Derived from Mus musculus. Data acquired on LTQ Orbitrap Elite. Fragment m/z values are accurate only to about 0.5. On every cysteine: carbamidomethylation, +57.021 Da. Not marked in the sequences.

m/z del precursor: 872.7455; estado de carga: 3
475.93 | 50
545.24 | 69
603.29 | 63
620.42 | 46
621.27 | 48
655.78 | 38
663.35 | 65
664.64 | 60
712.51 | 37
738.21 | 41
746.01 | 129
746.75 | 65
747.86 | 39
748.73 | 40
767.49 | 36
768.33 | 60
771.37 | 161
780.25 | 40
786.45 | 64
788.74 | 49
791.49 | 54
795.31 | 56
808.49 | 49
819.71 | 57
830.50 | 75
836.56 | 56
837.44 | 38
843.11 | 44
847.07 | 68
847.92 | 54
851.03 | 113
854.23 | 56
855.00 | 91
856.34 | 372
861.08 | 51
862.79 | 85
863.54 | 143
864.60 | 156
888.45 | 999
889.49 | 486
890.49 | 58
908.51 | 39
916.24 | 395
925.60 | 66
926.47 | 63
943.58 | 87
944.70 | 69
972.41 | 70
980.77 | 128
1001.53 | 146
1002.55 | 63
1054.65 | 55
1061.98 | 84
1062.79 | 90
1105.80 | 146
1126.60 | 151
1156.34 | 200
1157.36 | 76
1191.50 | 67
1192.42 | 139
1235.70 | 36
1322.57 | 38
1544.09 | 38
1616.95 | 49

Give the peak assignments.
y5 = 663.35, y6 = 791.49, y7 = 888.45, y8 = 1001.53, y12^2+ = 746.01, y15^2+ = 916.24, y16^2+ = 980.77, y17^2+ = 1061.98, y18^2+ = 1105.80, y19^2+ = 1156.34, y19^3+ = 771.37, y20^2+ = 1191.50, b7 = 786.45, b10 = 1126.60, b14^2+ = 808.49, b7-H2O = 768.33, b15-H2O^2+ or b15-NH3^2+ = 856.34, y7 isotope = 889.49, y8 isotope = 1002.55

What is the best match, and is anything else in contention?
1. SFATSYEPKDNSCKIPQSCIQR 0.99